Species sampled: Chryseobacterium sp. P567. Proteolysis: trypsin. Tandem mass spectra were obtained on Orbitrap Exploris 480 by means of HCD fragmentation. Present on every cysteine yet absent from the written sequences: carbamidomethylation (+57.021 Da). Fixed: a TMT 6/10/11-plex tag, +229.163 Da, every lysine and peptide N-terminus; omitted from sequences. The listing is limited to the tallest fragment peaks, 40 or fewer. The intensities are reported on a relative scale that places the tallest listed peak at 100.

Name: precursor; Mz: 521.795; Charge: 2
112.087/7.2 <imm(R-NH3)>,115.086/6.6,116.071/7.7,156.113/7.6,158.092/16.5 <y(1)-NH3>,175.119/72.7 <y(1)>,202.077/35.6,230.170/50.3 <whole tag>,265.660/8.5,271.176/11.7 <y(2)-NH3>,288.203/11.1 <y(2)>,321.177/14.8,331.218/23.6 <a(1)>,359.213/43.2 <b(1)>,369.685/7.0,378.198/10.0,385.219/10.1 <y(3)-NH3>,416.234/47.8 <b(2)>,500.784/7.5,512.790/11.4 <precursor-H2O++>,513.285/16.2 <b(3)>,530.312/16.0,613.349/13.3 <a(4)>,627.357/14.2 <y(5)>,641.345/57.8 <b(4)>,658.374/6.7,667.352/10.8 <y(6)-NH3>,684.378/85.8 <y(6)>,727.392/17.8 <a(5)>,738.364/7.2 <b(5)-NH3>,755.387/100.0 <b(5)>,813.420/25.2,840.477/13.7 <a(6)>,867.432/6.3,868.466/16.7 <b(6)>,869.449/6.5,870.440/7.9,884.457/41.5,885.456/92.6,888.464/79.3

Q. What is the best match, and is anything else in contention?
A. EGPQNIR (very high)

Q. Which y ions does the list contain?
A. y1, y2, y5 and y6.

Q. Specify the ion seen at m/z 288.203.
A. The peak at m/z 288.203 comes from y(2), that is, the last 2 residues (IR), charge 1+.